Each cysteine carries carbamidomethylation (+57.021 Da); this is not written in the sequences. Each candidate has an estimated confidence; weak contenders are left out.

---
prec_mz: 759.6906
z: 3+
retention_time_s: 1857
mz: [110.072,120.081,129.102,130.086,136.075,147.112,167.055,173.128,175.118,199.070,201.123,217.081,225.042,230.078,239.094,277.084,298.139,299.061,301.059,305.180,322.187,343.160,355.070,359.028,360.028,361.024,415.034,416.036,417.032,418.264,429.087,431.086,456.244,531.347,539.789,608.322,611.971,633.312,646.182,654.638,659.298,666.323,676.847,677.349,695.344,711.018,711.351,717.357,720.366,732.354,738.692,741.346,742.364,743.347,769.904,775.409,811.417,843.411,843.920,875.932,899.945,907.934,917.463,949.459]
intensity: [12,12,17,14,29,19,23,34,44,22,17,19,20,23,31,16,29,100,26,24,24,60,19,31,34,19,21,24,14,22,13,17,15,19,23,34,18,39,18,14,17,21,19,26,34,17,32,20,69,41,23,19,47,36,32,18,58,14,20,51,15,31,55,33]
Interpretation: ESVM[Oxidation]EM[Oxidation]VSHHFRPEFINR [0.99]
PTMs: oxidation on M4 and oxidation on M6 | Formula: C98H149N29O30S2 | Calculated monoisotopic mass: 2276.0467 Da | Explained intensity: 30%
Fragment ions: imm. H = 110.072, imm. F = 120.081, y1 = 175.118, b2-18 = 199.070, b2 = 217.081, b3-18 = 298.139, y8^2+ = 539.789, y9^2+ = 608.322, y15^3+ = 654.638, y10^2+ = 676.847, y10^2+ isotope = 677.349, y11-18^2+ = 711.351, y11^2+ = 720.366, y12^2+ = 769.904, y6 = 775.409, y13-64^2+ = 811.417, y13^2+ = 843.411, y13^2+ isotope = 843.920, y14^2+ = 907.934

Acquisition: Cleavage enzyme: trypsin. Instrument = Q Exactive; fragmentation = HCD.